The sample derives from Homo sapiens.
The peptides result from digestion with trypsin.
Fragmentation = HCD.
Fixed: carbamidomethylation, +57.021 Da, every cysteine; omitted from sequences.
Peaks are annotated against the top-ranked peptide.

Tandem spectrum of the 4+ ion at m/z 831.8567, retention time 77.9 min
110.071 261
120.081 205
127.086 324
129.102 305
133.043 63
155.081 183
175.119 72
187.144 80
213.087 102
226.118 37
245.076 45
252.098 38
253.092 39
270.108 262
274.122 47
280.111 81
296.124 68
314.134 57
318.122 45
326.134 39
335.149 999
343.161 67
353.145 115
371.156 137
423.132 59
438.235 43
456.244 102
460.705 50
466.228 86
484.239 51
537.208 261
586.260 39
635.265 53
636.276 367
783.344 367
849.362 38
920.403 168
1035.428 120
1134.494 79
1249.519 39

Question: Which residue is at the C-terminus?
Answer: Residue: arginine (R).

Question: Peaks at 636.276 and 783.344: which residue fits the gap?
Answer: For a gap of 147.068, the match is phenylalanine (F), with residue mass 147.068.

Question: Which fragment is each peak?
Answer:
175.12,y1 +R
335.15,y2 +C
537.21,y4 +SD
636.28,y5 +V
783.34,y6 +F
920.40,y7 +H
460.71,y7^2
1035.43,y8 +D
1134.49,y9 +V
1249.52,y10 +D
155.08,b2 +GP
270.11,b3 +D
371.16,b4 +T
484.24,b5 +L
318.12,y2-17
252.10,b3-18
353.15,b4-18
466.23,b5-18
127.09,a2
343.16,a4
456.24,a5
213.09,internal PD
245.08,internal DE
253.09,internal DH
274.12,internal LC
296.12,internal PDT-18
314.13,internal PDT
423.13,internal CFD
110.07,H immonium
120.08,F immonium
133.04,C(cam) immonium

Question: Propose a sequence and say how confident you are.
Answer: GPDTLCFDKDEFMKEDFDVDHFVSDCR
Estimated probability: 99%